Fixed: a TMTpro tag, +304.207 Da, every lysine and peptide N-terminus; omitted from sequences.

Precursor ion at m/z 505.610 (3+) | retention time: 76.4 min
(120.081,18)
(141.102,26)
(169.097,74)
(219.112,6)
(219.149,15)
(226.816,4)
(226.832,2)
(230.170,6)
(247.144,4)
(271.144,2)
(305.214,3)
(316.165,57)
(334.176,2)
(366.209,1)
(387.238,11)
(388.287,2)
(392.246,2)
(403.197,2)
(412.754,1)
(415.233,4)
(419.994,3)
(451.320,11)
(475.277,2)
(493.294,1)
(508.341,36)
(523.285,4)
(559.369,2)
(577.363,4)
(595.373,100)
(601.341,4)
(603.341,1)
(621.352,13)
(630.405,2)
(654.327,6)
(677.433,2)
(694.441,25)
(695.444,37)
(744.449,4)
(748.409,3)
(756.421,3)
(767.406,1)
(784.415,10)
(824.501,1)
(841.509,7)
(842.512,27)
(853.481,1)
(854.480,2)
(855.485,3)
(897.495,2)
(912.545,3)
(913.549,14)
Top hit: SMMIFGQGAIR
ID confidence: fairly confident
Chemical formula: C60[13C]7H112N16[15N]2O17S2 | Monoisotopic mass: 1513.8070 Da | Matched intensity: 7% | Cleavages seen: 5 of 10 | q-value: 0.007 | Precursor neutral mass: 1513.808 Da | Residues whose order the peaks leave open: G6-R11
Peaks accounted for: 120.081 [imm. F], 305.214 [tag ion], 392.246 [b1], 523.285 [b2], 601.341 [y6], 654.327 [b3], 748.409 [y7], 767.406 [b4]

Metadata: The protease used was trypsin. The mass spectrometer was Orbitrap Fusion Lumos.